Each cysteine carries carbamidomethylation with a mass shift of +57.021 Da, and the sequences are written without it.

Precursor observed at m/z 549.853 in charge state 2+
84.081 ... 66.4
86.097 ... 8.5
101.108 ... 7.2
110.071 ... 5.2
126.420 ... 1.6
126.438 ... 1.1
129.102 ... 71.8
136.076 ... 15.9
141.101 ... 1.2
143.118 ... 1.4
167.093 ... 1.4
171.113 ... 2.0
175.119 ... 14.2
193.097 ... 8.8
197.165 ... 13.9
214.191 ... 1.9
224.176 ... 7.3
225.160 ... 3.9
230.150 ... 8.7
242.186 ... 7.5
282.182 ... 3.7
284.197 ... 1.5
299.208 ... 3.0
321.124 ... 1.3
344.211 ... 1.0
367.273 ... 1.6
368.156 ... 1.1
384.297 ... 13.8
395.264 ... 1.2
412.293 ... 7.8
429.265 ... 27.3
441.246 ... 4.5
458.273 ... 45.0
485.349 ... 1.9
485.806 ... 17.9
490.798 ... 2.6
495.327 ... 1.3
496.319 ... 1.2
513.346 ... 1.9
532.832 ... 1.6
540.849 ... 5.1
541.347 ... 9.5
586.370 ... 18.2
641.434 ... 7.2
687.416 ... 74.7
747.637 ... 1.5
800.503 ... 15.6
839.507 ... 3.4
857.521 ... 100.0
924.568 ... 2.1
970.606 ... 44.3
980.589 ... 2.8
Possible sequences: {"KLGITKPSVR": "99%"}
Modifications: none
Elemental formula: C49H91N15O13
Backbone bonds with an ion: 7 of 9
Precursor neutral mass: 1097.691 Da
Assigned peaks:
84.081: K-NH3 immonium
86.097: L/I immonium
101.108: a1
143.118: LG-CO internal
171.113: LG internal
175.119: y1
214.191: a2
224.176: b2-H2O
225.160: b2-NH3
230.150: TK internal
242.186: b2
282.182: b3-NH3
284.197: LGI internal
299.208: b3
344.211: y6^2+
384.297: a4
395.264: b4-NH3
412.293: b4
429.265: y8^2+
441.246: y4-NH3
458.273: y4
485.806: y9^2+
495.327: b5-H2O
496.319: b5-NH3
540.849: prec-H2O^2+
586.370: y5
641.434: b6
687.416: y6
800.503: y7
839.507: y8-H2O
857.521: y8
970.606: y9

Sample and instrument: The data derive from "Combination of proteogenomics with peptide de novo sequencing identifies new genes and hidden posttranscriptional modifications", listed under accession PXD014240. The biological source of the sample is Sordaria macrospora. The sample: strain: R19027 (wild type); genotype: wild type; genome: PRJNA391581; material: mycelium; time: 7 days; medium: BMM liquid medium; method: trypsin digestion, pH 8. The proteins were cleaved with trypsin.